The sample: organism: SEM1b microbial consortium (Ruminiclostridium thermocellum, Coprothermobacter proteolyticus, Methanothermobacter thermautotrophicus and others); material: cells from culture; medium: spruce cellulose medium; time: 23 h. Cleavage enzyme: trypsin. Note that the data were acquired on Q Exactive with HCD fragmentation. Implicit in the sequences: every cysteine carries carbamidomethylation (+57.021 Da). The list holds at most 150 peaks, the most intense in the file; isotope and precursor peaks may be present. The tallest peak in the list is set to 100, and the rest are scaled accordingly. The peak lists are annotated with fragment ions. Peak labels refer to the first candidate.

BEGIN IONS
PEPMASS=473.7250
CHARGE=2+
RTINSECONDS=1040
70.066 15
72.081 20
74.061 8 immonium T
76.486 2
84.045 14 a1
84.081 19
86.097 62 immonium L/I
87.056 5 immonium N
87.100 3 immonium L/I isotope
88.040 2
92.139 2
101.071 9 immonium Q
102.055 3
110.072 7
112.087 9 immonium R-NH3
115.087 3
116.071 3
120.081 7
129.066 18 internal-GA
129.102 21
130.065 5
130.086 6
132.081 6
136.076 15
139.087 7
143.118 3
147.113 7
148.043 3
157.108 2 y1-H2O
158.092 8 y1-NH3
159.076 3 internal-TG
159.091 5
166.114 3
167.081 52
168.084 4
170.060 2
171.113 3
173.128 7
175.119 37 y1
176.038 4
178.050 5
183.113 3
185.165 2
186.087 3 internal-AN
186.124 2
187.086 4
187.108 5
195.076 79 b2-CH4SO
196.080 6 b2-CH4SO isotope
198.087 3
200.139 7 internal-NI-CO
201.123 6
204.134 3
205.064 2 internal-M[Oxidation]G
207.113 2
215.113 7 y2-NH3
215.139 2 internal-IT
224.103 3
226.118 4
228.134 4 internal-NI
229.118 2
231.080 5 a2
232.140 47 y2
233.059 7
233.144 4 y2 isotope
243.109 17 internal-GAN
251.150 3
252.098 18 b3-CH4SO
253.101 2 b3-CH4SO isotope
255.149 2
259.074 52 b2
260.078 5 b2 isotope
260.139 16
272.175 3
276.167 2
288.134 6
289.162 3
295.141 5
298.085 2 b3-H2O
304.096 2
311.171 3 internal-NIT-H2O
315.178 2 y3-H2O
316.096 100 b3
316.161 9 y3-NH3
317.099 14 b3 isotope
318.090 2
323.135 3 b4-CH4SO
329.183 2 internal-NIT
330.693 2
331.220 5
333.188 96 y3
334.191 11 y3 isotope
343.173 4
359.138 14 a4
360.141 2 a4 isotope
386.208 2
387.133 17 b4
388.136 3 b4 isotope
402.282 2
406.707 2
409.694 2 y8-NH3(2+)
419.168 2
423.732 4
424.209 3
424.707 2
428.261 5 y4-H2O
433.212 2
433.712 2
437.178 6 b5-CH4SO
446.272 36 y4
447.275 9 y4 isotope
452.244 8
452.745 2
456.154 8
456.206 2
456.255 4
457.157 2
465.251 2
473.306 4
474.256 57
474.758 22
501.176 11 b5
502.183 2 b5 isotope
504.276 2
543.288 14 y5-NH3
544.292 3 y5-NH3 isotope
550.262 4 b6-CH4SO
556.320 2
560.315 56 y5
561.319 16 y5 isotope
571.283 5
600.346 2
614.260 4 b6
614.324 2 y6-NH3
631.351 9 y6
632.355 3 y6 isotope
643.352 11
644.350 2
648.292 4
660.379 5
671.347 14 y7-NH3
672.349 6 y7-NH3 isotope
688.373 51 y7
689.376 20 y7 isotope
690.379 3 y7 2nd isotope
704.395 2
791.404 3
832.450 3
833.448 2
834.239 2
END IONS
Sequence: [Gln->pyro-Glu]-QM[Oxidation]GANITGR
Posterior probability: 0.99
PTMs: cyclisation to pyroglutamate on the N-terminus and oxidation on M2
Elemental formula: C37H63N13O14S
Calculated mass: 945.4338 Da
Precursor error: +1.7 ppm
Matched intensity: 66%
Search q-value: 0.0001
Protein: 3-phosphoshikimate 1-carboxyvinyltransferase (aroA, A3DGD9)
Organism: Acetivibrio thermocellus
Order not fixed by the main ion series: Q1-M2